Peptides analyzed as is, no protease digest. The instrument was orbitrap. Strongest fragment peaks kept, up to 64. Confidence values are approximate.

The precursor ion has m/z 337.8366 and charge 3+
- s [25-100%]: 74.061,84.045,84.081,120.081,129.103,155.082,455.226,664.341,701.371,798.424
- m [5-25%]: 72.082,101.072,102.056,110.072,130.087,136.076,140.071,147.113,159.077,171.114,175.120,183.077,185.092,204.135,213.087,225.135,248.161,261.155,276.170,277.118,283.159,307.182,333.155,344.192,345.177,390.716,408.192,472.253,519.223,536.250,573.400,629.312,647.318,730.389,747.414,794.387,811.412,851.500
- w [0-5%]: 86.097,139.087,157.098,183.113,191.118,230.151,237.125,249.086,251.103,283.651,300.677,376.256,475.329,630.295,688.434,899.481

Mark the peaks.
y1 (147.11) | y1^2 (74.06) | y2 (204.14) | y4 (408.19) | y5 (536.25) | y6 (664.34) | y7 (811.41) | y1-H2O (129.10) | y1-NH3 (130.09) | y4-CH4SO (344.19) | y5-CH4SO (472.25) | y5-NH3 (519.22) | y6-NH3 (647.32) | y7-CH4SO (747.41) | y7-NH3 (794.39) | b2-H2O (183.08) | a1 (102.06) | imm. E-H2O (84.05) | imm. K-NH3 (84.08) | imm. Q (101.07) | imm. F (120.08)

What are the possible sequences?
EAFKQGM[+15.9949]GK (98%)

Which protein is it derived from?
E3 ubiquitin-protein ligase makorin-2 (MKRN2, Q9H000), residues 316 to 324.

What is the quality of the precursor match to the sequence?
We calculate m/z 337.8358, so the error is +2.4 ppm.

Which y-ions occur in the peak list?
y1, y2, y4, y5, y6 and y7.